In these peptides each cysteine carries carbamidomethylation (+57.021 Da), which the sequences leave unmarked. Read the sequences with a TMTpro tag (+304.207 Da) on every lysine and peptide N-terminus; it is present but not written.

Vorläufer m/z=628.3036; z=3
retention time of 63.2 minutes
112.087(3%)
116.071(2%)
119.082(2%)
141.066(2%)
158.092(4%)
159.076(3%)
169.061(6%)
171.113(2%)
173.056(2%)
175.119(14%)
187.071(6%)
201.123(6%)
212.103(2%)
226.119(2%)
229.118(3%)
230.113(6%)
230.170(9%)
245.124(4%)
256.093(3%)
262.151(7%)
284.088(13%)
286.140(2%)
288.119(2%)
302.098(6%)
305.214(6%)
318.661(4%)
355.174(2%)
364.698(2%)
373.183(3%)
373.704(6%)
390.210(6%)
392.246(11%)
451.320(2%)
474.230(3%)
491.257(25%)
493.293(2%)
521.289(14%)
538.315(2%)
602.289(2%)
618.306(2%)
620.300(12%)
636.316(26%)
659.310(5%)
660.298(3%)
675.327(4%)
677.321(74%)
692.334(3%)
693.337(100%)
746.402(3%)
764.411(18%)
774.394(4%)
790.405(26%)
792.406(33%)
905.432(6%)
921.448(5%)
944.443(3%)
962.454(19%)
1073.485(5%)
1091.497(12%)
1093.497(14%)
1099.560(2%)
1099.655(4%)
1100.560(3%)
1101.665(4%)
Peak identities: 175.119 [y_1 +R] | 262.151 [y_2 +S] | 390.210 [y_3 +Q] | 491.257 [y_4 +T] | 620.300 [y_5 +E] | 677.321 [y_6 +G] | 790.405 [y_7 +L] | 905.432 [y_8 +D] | 962.454 [y_9 +G] | 1091.497 [y_10 +E] | 392.246 [b_1 +S] | 521.289 [b_2 +E] | 636.316 [b_3 +D] | 693.337 [b_4 +G] | 792.406 [b_5 +V] | 921.448 [b_6 +E] | 1093.497 [b_8 +GD] | 158.092 [y_1-17] | 245.124 [y_2-17] | 373.183 [y_3-17] | 474.230 [y_4-17] | 602.289 [y_5-18] | 659.310 [y_6-18] | 660.298 [y_6-17] | 944.443 [y_9-18] | 1073.485 [y_10-18] | 618.306 [b_3-18] | 675.327 [b_4-18] | 774.394 [b_5-18] | 493.293 [a_2] | 764.411 [a_5] | 159.076 [internal EG-28] | 169.061 [internal EG-18] | 171.113 [internal LG] | 173.056 [internal DG] | 187.071 [internal EG] | 201.123 [internal VE-28] | 212.103 [internal TQ-18] | 229.118 [internal VE] | 230.113 [internal TQ] | 284.088 [internal EDG-18] | 286.140 [internal GVE] | 288.119 [internal GET] | 302.098 [internal EDG] | 112.087 [imm(R-17)] | 305.214 [cleaved tag]
What it could be:
1) SEDGVEGDLGETQSR (confidence 99%)
Modifications: only the fixed ones
Molecular formula: C69[13C]7H124N20[15N]2O33
Intensity explained: 90%
Bonds covered: 14 of 14
Source protein: Neuroblast differentiation-associated protein AHNAK (AHNAK, Q09666)
Location: 135-149
Residues whose order the peaks leave open: none

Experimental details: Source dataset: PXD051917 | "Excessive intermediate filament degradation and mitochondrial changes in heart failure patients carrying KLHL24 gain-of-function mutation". Sample species: Homo sapiens. Proteins were proteolysed with trypsin. Spectra from Orbitrap Exploris 480, fragmentation method HCD.